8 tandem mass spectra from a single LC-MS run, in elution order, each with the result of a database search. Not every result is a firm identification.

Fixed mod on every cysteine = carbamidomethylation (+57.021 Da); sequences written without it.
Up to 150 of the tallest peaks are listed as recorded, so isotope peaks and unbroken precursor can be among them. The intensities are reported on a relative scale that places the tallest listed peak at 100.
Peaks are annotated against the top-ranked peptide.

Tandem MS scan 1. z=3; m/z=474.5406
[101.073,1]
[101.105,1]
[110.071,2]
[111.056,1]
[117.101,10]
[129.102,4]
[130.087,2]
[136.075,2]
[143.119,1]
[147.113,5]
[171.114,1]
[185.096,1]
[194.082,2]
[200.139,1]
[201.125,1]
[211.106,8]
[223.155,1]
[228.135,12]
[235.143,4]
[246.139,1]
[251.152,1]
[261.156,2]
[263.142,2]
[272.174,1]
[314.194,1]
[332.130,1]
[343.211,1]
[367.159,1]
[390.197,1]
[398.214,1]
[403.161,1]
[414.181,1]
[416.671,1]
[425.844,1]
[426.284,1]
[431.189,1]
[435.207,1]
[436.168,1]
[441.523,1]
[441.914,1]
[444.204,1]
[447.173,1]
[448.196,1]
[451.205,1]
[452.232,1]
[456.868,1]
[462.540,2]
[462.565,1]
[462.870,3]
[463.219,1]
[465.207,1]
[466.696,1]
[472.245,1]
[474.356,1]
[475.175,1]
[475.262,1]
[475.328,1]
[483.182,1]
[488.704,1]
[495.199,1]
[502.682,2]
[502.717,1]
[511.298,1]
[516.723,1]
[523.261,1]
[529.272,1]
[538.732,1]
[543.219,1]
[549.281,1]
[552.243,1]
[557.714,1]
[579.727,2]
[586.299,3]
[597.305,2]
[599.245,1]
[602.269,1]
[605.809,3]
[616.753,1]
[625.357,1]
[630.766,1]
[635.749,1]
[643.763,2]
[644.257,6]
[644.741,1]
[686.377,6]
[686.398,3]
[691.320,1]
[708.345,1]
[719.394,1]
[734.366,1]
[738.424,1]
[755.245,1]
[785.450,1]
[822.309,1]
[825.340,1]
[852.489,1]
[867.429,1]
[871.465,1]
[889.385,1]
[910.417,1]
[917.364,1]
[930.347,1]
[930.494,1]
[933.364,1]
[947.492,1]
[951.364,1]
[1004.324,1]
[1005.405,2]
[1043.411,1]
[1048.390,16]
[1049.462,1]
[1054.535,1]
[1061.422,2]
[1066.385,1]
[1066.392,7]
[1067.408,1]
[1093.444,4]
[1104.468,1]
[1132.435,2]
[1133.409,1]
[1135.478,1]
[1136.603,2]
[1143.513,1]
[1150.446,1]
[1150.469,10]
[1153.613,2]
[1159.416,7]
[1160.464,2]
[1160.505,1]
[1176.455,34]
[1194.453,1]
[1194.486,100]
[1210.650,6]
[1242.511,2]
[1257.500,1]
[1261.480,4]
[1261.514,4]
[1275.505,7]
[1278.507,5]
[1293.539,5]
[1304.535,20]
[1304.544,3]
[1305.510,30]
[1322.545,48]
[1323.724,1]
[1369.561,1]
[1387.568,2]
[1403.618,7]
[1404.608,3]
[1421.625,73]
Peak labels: none made
Call: unidentified

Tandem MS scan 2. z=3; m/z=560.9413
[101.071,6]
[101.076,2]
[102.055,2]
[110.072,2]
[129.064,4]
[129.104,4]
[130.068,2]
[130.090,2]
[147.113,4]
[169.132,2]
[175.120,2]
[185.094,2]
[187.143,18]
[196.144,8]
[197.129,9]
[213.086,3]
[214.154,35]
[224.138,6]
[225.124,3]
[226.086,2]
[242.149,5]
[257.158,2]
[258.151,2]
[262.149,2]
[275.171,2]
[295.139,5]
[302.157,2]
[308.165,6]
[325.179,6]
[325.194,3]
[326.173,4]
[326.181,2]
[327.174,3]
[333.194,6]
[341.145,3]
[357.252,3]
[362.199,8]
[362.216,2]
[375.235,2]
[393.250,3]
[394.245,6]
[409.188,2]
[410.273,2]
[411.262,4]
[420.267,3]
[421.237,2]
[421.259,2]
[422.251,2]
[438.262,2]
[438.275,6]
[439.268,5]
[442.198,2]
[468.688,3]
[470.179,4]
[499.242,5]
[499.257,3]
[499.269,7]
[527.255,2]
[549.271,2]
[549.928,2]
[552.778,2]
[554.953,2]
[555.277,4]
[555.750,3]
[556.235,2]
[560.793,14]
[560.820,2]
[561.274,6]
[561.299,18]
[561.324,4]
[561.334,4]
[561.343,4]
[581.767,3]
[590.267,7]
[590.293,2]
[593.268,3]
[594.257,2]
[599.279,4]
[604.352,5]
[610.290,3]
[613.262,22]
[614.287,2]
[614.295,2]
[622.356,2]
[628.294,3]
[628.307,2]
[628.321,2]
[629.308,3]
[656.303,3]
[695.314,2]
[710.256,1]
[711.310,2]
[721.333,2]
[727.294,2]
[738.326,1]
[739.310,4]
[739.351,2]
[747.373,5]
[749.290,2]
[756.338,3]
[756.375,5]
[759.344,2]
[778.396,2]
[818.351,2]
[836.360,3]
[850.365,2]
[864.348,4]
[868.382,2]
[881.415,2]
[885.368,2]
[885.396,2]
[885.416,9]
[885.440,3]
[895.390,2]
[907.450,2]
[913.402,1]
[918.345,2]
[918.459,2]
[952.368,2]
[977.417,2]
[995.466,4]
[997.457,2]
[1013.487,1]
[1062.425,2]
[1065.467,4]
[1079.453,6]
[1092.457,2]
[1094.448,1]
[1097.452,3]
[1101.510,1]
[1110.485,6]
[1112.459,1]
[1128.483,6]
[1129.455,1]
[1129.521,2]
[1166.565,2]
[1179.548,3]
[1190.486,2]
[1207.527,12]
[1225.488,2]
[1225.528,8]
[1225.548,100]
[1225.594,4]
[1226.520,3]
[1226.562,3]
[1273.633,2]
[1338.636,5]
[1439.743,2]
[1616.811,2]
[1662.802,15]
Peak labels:
a1+ 101.071
E immonium 102.055
H immonium 110.072
y1-H2O+ 129.104
y1+ 147.113
internal-PS(fo)-CO 185.094
internal-PS(fo) 213.086
a2+ 214.154
b2-H2O+ 224.138
b2-NH3+ 225.124
b2+ 242.149
y2-NH3+ 258.151
y2+ 275.171
b3-H2O+ 325.194
b3-NH3+ 326.173
internal-PS(fo)Q 341.145
y3+ 362.199
b4-H2O+ 438.275
y4+ 499.257
parent-H2O+++ 554.953
parent-NH3+++ 555.277
y9-H2O++ 555.750
y9-NH3++ 556.235
y5-H2O+ 610.290
y5+ 628.307
b12-NH3++ 695.314
internal-PS(fo)QEQE 727.294
y6-NH3+ 739.351
y6+ 756.375
b13-NH3++ 759.344
y7-NH3+ 868.382
y7+ 885.416
b8-H2O+ 907.450
y8-H2O+ 995.466
y8+ 1013.487
y9-H2O+ 1110.485
y9+ 1128.483
y10-H2O+ 1207.527
y10+ 1225.548
y11+ 1338.636
Call: QITIPS(fo)QEQEHSQK
Match confidence: probable
Not ruled out: none found

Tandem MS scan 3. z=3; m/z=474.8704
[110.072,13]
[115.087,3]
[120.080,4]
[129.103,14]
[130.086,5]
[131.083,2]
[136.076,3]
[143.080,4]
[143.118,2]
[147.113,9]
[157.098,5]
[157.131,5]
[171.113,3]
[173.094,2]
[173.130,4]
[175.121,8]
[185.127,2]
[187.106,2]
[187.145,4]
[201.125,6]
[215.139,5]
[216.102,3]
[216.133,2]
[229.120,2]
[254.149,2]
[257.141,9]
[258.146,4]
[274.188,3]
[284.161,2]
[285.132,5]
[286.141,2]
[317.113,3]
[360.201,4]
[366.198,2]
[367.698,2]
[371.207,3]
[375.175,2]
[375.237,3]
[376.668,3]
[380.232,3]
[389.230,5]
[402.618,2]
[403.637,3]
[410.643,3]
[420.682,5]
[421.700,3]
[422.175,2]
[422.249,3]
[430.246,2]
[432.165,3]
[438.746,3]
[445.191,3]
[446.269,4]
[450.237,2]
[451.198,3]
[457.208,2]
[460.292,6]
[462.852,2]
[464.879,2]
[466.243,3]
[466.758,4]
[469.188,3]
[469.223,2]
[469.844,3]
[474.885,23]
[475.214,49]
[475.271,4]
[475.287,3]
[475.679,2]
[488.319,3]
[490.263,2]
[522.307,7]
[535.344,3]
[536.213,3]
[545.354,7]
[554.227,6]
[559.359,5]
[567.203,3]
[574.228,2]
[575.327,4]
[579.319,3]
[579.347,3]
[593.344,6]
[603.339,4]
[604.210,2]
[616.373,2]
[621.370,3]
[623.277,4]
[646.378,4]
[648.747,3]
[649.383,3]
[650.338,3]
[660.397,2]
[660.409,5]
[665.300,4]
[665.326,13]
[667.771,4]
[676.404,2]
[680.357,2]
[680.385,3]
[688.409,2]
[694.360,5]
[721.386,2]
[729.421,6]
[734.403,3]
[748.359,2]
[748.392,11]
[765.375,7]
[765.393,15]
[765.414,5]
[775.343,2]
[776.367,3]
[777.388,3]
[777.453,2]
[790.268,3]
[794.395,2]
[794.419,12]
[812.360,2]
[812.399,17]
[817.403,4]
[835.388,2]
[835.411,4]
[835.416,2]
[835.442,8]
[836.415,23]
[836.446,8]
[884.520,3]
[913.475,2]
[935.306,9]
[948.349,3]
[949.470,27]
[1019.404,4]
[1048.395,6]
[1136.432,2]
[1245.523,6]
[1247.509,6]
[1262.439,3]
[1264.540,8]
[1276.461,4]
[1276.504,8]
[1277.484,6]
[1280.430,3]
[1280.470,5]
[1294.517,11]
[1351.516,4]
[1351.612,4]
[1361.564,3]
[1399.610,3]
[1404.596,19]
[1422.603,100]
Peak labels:
H immonium 110.072
y1-H2O+ 129.103
y1-NH3+ 130.086
a2+ 131.083
y1+ 147.113
y2-H2O+ 258.146
y6-H2O++ 376.668
b7++ 410.643
y11+++ 451.198
b5-H2O+ 536.213
b5+ 554.227
b10++ 574.228
y5+ 603.339
y11-NH3++ 667.771
b8+ 935.306
b9+ 1048.395
y10-NH3+ 1247.509
y10+ 1264.540
b11+ 1276.504
parent+ 1422.603
Call: ASHEEVEDLVEK with a calcium ion in place of two protons (+37.947 Da) (unlocalised)
Match confidence: uncertain
Not ruled out: none found

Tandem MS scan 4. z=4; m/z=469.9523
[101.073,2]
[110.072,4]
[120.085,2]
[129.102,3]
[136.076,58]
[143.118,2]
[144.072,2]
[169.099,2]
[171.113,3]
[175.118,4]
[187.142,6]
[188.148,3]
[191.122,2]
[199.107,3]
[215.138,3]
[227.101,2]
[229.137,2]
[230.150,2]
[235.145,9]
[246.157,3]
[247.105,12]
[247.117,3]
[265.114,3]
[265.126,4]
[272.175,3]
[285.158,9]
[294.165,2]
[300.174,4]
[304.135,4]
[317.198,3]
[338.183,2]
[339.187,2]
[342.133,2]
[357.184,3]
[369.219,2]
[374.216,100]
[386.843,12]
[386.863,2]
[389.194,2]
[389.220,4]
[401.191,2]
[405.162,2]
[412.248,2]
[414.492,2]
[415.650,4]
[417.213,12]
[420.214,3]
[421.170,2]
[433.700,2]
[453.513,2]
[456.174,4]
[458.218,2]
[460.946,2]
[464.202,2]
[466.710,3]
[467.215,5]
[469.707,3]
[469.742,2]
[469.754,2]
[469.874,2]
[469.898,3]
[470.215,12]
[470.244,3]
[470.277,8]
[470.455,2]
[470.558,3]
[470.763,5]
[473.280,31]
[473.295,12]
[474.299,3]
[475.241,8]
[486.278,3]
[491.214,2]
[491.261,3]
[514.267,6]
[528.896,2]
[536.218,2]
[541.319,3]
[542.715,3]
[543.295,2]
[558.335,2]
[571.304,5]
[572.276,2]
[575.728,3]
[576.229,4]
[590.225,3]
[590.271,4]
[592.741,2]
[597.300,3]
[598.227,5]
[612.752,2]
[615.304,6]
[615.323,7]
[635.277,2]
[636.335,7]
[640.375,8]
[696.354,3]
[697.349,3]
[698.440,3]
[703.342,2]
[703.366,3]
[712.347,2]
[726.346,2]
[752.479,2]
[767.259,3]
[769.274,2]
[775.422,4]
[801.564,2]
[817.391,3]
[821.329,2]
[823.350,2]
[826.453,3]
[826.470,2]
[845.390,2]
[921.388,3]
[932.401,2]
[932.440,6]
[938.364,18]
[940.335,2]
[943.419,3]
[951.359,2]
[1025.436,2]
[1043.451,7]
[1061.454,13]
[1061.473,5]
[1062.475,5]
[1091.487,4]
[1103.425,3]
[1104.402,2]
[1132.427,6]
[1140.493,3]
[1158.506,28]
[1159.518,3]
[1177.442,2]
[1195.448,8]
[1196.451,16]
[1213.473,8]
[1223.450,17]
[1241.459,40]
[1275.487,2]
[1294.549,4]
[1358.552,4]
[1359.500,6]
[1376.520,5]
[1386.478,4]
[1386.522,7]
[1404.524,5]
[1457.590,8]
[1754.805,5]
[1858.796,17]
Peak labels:
H immonium 110.072
Y immonium 136.076
y1+ 175.118
y2+ 246.157
a2+ 265.114
y3+ 317.198
y4-NH3+ 357.184
y4+ 374.216
y12+++ 453.513
y8++ 467.215
y5+ 473.280
y13+++ 491.214
y14+++ 528.896
b5-H2O+ 615.304
y6+ 636.335
b6-NH3+ 769.274
y10+ 1091.487
b9+ 1104.402
a10+ 1213.473
b10-H2O+ 1223.450
b10+ 1241.459
y12+ 1358.552
a11+ 1376.520
b11-H2O+ 1386.522
b11+ 1404.524
Call: EYILNDTGCHYVGAAR and a potassium ion in place of a proton (+37.956 Da), position not fixed by the fragments
Match confidence: probable
Not ruled out: none found

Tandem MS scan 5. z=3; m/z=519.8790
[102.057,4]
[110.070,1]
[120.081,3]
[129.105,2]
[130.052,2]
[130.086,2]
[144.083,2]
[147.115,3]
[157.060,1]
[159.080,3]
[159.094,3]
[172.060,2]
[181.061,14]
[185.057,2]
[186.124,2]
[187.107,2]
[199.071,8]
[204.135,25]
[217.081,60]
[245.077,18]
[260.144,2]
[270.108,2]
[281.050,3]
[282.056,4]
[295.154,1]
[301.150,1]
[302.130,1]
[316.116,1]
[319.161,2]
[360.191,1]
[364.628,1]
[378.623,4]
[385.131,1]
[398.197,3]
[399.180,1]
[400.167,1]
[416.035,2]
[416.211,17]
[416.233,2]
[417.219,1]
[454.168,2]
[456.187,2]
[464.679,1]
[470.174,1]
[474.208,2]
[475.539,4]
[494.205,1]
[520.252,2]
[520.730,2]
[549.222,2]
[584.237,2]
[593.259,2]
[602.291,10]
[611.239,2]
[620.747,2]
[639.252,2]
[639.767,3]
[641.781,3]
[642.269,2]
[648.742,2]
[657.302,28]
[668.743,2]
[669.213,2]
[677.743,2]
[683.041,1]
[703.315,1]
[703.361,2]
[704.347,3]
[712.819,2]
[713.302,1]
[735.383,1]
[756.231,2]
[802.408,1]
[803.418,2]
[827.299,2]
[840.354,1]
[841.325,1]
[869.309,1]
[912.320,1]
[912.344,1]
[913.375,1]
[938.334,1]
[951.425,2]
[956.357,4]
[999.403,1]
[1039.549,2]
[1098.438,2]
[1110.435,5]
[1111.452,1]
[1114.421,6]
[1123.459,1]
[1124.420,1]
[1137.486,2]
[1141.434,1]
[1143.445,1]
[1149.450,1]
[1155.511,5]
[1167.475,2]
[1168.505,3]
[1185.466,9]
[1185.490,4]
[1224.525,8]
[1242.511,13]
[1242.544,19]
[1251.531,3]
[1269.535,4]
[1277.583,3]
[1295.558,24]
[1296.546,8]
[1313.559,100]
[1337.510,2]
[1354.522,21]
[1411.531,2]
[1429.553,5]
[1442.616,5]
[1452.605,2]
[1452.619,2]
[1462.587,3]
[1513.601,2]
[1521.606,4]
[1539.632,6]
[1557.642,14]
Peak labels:
E immonium 102.057
y1-NH3+ 130.086
y1+ 147.115
W immonium 159.094
y2-H2O+ 186.124
y2-NH3+ 187.107
y2+ 204.135
a2+ 217.081
b2+ 245.077
internal-PDG 270.108
y3-H2O+ 301.150
y3-NH3+ 302.130
b3+ 316.116
y3+ 319.161
b4-H2O+ 385.131
y4-H2O+ 398.197
y4-NH3+ 399.180
y4+ 416.211
internal-WPDG 456.187
y5+ 602.291
y13-NH3++ 713.302
b7+ 756.231
y7+ 802.408
b9-H2O+ 938.334
b9+ 956.357
b10-H2O+ 1124.420
y10-H2O+ 1137.486
y10+ 1155.511
y11-H2O+ 1224.525
y11+ 1242.544
y12-H2O+ 1295.558
y12-NH3+ 1296.546
y12+ 1313.559
b12+ 1354.522
b13+ 1411.531
y13+ 1442.616
parent+ 1557.642
Call: DEASSVEVTWPDGK with a calcium ion in place of two protons (+37.947 Da); the site is not settled
Match confidence: probable
Not ruled out: none found

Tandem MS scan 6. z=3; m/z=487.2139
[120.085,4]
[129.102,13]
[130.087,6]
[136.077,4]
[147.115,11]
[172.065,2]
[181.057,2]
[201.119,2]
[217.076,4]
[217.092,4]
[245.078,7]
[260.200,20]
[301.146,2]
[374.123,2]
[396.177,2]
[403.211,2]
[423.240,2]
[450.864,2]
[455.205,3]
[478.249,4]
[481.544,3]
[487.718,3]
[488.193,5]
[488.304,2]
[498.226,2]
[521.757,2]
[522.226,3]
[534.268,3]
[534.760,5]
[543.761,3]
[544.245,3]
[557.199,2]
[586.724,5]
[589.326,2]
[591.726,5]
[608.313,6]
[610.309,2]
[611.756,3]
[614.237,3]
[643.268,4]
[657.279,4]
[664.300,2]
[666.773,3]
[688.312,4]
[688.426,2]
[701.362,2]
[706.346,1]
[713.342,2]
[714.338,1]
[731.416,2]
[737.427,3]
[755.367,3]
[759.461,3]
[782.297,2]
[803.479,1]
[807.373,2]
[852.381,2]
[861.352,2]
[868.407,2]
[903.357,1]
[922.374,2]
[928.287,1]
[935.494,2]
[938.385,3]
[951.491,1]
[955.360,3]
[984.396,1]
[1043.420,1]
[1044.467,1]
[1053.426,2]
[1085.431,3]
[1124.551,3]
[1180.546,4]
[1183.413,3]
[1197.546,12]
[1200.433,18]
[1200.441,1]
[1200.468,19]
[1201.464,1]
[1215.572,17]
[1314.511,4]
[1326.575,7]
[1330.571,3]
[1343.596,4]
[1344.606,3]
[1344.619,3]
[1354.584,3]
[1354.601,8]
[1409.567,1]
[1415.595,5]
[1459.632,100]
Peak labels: none made
Call: unassigned

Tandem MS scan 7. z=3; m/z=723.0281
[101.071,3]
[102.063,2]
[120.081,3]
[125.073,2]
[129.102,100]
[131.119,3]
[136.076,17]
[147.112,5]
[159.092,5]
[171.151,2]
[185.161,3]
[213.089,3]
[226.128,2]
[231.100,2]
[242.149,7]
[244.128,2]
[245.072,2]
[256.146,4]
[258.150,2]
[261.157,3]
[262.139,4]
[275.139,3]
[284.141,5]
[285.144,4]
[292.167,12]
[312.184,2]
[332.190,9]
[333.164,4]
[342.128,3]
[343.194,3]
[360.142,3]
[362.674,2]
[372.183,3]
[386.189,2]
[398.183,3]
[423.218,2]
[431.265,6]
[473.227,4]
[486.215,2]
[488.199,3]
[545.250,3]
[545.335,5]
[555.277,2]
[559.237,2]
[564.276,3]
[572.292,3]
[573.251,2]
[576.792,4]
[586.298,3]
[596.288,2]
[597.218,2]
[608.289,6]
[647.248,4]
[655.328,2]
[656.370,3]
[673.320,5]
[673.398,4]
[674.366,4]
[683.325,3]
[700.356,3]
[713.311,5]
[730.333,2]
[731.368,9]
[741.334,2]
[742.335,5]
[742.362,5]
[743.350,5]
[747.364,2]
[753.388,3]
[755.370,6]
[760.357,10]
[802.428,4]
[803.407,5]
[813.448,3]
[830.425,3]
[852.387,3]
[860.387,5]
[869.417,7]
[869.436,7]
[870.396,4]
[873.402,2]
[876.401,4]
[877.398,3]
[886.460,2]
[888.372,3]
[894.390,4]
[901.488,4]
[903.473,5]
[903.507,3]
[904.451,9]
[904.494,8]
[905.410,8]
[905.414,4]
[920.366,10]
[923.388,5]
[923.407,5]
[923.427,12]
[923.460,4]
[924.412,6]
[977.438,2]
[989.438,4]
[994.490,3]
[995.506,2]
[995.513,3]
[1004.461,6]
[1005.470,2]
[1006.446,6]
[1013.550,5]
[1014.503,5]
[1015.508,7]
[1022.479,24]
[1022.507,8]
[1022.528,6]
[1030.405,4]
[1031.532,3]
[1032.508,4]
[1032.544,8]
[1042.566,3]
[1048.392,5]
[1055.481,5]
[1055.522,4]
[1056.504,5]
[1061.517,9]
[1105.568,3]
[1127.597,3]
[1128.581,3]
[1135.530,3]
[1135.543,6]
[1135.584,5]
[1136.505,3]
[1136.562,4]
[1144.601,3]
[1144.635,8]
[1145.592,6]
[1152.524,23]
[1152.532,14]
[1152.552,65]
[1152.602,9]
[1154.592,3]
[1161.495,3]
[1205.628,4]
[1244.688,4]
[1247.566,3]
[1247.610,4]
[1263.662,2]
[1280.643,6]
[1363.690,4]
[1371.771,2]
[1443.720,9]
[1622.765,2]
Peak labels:
Q immonium 101.071
b2-H2O++ 120.081
y1-H2O+ 129.102
Y immonium 136.076
y1+ 147.112
y2-NH3+ 244.128
y2+ 261.157
y3+ 332.190
y4+ 431.265
b6+ 586.298
y6-NH3+ 656.370
b7+ 673.320
y6+ 673.398
b13++ 683.325
b8-H2O+ 742.335
b8+ 760.357
y7+ 802.428
b16-NH3++ 860.387
y8-NH3+ 886.460
y8+ 903.473
b9-H2O+ 905.410
b9+ 923.427
a10+ 994.490
b10-H2O+ 1004.461
b10-H2O+ M+1 1005.470
y9-H2O+ 1014.503
y9-NH3+ 1015.508
b10+ 1022.479
y9+ 1032.508
y10-H2O+ 1127.597
y10-NH3+ 1128.581
b11+ 1135.584
y10+ 1145.592
y11+ 1244.688
b12-NH3+ 1247.610
Call: KQGGSQSSYVLQ(deam)TEELVANK
Match confidence: uncertain
Not ruled out: KQGGSQSSYVLQTEELVAN(deam)K (outside chance)
These differ only in where the modification sits.

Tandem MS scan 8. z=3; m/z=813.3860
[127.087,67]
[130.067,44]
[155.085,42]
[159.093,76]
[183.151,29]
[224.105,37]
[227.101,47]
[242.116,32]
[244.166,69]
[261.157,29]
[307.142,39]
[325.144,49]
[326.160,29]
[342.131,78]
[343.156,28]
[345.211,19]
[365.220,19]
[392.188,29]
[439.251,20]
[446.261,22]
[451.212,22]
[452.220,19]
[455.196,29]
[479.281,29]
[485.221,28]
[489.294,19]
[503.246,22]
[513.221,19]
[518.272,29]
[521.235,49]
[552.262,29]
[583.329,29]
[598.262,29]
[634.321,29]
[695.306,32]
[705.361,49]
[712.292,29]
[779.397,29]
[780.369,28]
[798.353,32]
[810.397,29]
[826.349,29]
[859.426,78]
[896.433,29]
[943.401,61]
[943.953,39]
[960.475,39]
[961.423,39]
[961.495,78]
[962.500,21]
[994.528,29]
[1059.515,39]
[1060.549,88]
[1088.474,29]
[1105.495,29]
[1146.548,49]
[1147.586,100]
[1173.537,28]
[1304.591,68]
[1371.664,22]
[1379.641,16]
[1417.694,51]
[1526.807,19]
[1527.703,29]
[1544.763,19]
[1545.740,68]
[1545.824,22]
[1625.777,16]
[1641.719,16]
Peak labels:
a2+ 127.087
W immonium 159.093
b3-H2O+ 224.105
b3+ 242.116
y2+ 244.166
b4-H2O+ 325.144
internal-PED 342.131
b4+ 343.156
y3+ 345.211
y4+ 446.261
internal-PLPED 552.262
y5+ 583.329
b8+ 779.397
y7+ 859.426
y8+ 960.475
b11-NH3+ 1088.474
b11+ 1105.495
Call: GPSTPLPEDPNWSVTEFHTTPK picked at isotope +1
Match confidence: favoured
Not ruled out: GPSTPLPEDPN(deam)WSVTEFHTTPK (outside chance)
A deamidated peptide is hard to tell from a heavier isotope of the unmodified one.

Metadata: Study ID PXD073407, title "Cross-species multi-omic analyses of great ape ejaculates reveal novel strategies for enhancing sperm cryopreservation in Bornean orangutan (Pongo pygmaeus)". The study's record names Pan troglodytes and Pongo pygmaeus. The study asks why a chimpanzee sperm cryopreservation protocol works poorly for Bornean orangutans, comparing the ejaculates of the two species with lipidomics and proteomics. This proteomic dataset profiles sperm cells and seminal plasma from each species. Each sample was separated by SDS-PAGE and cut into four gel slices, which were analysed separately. Experimental condition: material: seminal plasma. Digest: trypsin. Mass spectrometer: Orbitrap Fusion.